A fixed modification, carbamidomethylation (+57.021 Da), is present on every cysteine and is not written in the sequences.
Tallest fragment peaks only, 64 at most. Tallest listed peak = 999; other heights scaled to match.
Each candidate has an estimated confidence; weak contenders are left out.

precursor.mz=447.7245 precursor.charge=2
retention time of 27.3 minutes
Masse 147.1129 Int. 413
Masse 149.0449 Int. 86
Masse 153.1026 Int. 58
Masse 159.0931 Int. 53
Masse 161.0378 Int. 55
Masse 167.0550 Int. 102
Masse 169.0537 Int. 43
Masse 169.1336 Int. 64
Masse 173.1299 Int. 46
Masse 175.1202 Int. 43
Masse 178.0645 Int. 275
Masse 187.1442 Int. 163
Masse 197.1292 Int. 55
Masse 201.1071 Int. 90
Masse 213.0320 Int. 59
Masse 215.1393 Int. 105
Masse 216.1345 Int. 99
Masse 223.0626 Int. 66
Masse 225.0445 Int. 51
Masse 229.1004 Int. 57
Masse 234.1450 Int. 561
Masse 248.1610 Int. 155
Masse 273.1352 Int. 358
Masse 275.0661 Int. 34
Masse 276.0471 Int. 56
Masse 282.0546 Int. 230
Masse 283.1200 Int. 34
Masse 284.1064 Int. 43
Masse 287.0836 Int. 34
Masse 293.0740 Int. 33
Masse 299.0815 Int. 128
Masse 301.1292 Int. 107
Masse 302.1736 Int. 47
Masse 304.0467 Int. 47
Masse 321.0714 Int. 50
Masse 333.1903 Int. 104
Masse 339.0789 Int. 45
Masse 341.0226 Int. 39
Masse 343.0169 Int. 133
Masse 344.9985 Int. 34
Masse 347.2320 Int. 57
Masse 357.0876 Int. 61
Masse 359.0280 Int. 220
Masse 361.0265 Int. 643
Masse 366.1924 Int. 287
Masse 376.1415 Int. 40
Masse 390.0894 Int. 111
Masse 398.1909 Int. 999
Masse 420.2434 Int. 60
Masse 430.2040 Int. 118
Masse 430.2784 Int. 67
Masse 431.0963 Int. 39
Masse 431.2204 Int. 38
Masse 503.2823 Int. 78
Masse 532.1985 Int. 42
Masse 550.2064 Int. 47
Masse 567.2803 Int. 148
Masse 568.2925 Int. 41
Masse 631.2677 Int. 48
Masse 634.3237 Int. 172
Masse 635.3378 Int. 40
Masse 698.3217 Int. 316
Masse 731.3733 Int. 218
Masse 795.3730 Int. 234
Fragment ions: 147.1129 is y1 | 169.1336 is a2 | 197.1292 is b2 | 366.1924 is y7-CH4SO++ | 398.1909 is y7++ | 420.2434 is y4 | 503.2823 is y5-CH4SO | 567.2803 is y5 | 634.3237 is y6-CH4SO | 698.3217 is y6 | 731.3733 is y7-CH4SO | 795.3730 is y7
Best hit: VPMM[+15.9949]SSVK
Probability: 0.95
Modified residues: oxidation on M4 | Error: -0.7 ppm | Explained intensity: 36%

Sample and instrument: The sample was obtained from Mus musculus. Sample details: genotype: wild type; material: platelet releasate; treatment: thrombin 0.5 U/ml; time: 5 min; sex: male. Digestion was done with trypsin. The fragmentation method was HCD, and the measurements were made on Q Exactive HF.